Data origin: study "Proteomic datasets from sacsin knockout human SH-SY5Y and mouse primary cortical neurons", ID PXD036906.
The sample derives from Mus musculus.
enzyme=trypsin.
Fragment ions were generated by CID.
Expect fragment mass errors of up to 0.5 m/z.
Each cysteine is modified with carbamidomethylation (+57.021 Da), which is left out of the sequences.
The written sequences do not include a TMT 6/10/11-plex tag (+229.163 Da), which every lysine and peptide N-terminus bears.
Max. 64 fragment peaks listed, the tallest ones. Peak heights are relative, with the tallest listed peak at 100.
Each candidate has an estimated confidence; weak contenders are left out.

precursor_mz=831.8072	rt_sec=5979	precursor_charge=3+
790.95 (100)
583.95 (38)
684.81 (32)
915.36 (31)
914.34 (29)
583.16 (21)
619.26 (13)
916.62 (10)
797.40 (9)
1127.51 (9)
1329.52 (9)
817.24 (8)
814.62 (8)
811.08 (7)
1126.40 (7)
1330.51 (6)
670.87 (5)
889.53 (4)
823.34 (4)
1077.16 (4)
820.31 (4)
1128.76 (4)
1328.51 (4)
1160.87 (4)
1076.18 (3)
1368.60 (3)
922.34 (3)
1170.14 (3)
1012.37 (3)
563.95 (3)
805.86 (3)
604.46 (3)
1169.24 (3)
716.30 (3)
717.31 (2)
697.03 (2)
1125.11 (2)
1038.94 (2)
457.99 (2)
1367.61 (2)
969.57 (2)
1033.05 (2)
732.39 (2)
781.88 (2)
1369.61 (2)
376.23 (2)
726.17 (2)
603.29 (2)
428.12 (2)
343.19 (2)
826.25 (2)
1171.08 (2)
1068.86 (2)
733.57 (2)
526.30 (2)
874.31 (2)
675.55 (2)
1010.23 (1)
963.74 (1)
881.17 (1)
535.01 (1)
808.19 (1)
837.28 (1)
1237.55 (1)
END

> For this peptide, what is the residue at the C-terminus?
R, that is, arginine.

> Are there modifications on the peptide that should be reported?
None to report.

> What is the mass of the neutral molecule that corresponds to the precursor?
2492.400 Da. Working: subtract the proton mass 1.00728 from the m/z, then multiply by 3.

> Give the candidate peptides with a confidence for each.
1. LLLREPVDAMPDPTPFLLAR [firm]

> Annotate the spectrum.
583.16 -> b8++; 619.26 -> y5+; 684.81 -> b10++; 716.30 -> y6+; 817.24 -> y7+; 820.31 -> y15++; 889.53 -> b14++; 914.34 -> y8+; 1012.37 -> y9-NH3+; 1076.18 -> y19++; 1126.40 -> y10+; 1328.51 -> y12+; 1367.61 -> b10+

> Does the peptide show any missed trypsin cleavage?
The number of missed sites is 1: after R4.

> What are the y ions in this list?
y5, y6, y7, y8, y10, y12, y15 and y19.

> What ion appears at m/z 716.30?
m/z: 716.30 | Ion: y6+ | Description: the last 6 residues (PFLLAR), charge 1+

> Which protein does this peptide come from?
Coiled-coil domain-containing protein 92 (Ccdc92, Q8VDN4), residues 214 to 233.